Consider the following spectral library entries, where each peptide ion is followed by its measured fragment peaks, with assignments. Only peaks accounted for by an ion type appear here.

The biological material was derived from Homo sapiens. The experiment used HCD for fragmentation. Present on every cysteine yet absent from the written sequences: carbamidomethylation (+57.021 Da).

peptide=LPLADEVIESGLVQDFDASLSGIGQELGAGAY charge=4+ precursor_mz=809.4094
120.08 8 imm F, 129.07 7 int(GA), 136.08 39 imm Y, 182.08 100 y1+, 186.09 15 int(GQ), 228.13 10 int(VQ)
243.13 5 int(IE), 244.09 12 int(QD), 253.12 20 y2+, 257.12 19 int(GAGA), 263.10 8 int(DF), 310.14 8 y3+
315.13 12 int(GQE), 343.16 13 int(VQD), 378.13 7 int(DFD), 397.21 13 int(PLAD), 428.21 7 int(IGQE), 438.20 9 y5+
506.19 17 int(QDFD), 510.30 6 b5+, 526.25 8 int(PLADE), 551.28 11 y6+, 625.32 18 int(PLADEV), 639.34 16 b6+
710.41 8 a7+, 738.40 53 b7+, 851.49 39 b8+, 865.40 9 y9+, 980.53 22 b9+, 1035.51 7 y11+
1067.56 6 b10+, 1106.58 21 b11-H2O+, 1124.59 52 b11+, 1219.65 6 b12-H2O+, 1237.67 38 b12+, 1336.74 16 b13+
Chance of being right: 99%

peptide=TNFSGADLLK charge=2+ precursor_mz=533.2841
120.08 20 imm F, 129.07 20 int(GA), 129.10 10 y1-H2O+, 130.09 7 y1-NH3+, 147.11 15 y1+, 188.10 11 a2+
198.09 6 b2-H2O+, 199.07 15 b2-NH3+, 207.11 4 int(FS-CO), 216.10 100 b2+, 229.12 2 int(DL), 235.11 5 int(FS)
244.09 5 int(GAD), 260.20 14 y2+, 331.12 8 int(SGAD), 345.16 2 b3-H2O+, 346.14 5 b3-NH3+, 357.18 8 int(GADL)
363.17 11 b3+, 373.28 13 y3+, 433.17 7 b4-NH3+, 488.31 6 y4+, 524.77 5 precursor-NH3++, 559.35 6 y5+
616.37 69 y6+, 685.39 3 y7-H2O+, 703.40 82 y7+, 832.46 5 y8-H2O+, 850.47 93 y8+, 947.48 7 y9-NH3+
964.52 3 y9+
Chance of being right: 99%

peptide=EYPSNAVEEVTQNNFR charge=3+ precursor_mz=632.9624
101.07 3 imm Q, 102.06 18 a1+, 120.08 4 imm F, 136.08 21 imm Y, 173.13 9 int(VT-CO), 175.12 14 y1+
185.09 4 int(PS), 201.12 9 int(VT), 230.11 9 int(TQ), 231.10 3 int(EE-CO), 241.08 4 int(EE-H2O), 259.09 17 int(EE)
265.12 47 a2+, 273.12 3 int(SNA), 275.10 8 b2-H2O+, 281.13 5 int(PSN-H2O), 293.11 5 b2+, 299.14 16 int(PSN)
322.19 5 y2+, 370.17 28 int(PSNA), 381.68 3 y6-NH3++, 436.23 9 y3+, 469.24 11 int(PSNAV), 533.24 9 y4-NH3+
550.27 38 y4+, 598.28 17 int(PSNAVE), 644.27 28 b6-H2O+, 661.31 14 y5-NH3+, 662.28 14 b6+, 678.33 45 y5+
743.34 3 b7-H2O+, 762.36 12 y6-NH3+, 779.38 100 y6+, 794.36 3 y14-NH3++, 878.45 26 y7+, 990.48 4 y8-NH3+
1002.41 3 b9-NH3+, 1007.49 25 y8+, 1019.43 5 b9+, 1119.52 4 y9-NH3+, 1136.54 33 y9+
Chance of being right: 99%